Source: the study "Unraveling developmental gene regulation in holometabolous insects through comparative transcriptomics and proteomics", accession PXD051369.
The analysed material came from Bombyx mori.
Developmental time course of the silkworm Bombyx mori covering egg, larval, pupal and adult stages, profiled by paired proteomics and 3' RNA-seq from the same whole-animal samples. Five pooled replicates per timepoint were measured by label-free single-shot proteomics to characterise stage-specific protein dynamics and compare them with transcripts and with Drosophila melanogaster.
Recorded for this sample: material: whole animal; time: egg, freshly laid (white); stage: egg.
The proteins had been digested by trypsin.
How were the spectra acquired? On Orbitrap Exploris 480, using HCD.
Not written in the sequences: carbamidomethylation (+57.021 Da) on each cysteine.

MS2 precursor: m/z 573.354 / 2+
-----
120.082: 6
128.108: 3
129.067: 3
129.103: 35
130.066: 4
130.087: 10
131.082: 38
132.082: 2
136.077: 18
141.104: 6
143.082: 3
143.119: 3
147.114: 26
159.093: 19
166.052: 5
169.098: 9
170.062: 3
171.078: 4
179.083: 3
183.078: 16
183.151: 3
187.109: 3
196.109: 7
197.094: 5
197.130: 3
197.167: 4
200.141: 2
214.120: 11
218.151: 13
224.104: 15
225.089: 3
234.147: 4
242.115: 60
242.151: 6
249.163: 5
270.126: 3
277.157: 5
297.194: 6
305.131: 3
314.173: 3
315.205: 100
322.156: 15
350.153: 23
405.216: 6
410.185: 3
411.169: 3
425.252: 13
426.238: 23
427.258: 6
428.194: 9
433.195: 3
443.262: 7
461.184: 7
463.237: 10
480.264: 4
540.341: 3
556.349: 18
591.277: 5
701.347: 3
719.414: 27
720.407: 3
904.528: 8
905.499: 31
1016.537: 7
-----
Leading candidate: KIAIEIIMSK (toss-up)
Precursor neutral mass: 1144.693 Da
Assigned peaks:
129.103: y1-H2O
130.087: y1-NH3
147.114: y1
234.147: y2
720.407: y6
904.528: y8